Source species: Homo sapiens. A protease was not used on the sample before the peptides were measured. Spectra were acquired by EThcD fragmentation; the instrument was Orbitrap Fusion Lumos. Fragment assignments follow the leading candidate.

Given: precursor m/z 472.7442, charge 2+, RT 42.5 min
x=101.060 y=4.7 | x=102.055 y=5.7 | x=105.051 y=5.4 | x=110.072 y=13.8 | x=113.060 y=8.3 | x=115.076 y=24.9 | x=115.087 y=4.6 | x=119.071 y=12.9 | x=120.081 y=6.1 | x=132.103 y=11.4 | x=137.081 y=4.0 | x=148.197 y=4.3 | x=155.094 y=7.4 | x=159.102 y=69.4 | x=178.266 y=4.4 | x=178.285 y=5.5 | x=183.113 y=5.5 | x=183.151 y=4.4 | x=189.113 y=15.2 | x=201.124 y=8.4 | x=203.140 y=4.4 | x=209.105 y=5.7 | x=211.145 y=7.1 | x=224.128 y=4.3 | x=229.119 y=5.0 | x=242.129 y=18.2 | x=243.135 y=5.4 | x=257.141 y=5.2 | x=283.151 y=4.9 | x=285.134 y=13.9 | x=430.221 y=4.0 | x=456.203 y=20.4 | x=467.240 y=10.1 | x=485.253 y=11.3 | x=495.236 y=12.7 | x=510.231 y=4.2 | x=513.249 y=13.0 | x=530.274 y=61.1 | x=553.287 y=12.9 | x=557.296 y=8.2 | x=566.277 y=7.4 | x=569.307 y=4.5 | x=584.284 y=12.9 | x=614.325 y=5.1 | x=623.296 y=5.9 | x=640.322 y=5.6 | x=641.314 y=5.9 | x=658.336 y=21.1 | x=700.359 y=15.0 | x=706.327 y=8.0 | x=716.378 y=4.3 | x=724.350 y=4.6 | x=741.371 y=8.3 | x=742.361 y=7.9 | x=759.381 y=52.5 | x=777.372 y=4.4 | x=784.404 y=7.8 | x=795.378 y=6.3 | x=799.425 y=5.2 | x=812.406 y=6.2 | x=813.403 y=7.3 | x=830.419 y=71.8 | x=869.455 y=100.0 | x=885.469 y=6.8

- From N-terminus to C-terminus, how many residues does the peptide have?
  It has 9 residues.

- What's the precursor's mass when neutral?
  In daltons, 943.474, from (m/z − 1.00728) × 2.

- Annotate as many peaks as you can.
  132.103 [y1+ +L], 203.140 [y2+ +A], 569.307 [y6+], 716.378 [y7+ +F], 553.287 [z6+], 700.359 [z7+ +F], 799.425 [z8+ +V], 229.119 [b2+ +EV], 513.249 [b4+ +FH], 584.284 [b5+ +A], 641.314 [b6+ +G], 742.361 [b7+ +T], 813.403 [b8+ +A], 530.274 [c4+], 658.336 [c6+ +AG], 759.381 [c7+ +T], 830.419 [c8+ +A], 495.236 [b4-H2O+], 566.277 [b5-H2O+], 623.296 [b6-H2O+], 724.350 [b7-H2O+], 795.378 [b8-H2O+], 102.055 [a1+], 201.124 [a2+], 485.253 [a4+], 209.105 [internal-HA], 257.141 [internal-FH-CO], 285.134 [internal-FH], 110.072 [immonium H], 120.081 [immonium F]

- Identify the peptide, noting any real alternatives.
  1. EVFHAGTAL, 99%

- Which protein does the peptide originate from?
  Trifunctional purine biosynthetic protein adenosine-3 (GART, P22102), residues 366 to 374.

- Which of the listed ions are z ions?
  z6, z7 and z8.

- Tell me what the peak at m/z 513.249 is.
  Ion b4+ is the peak at m/z 513.249: the first 4 residues (EVFH), charge 1+.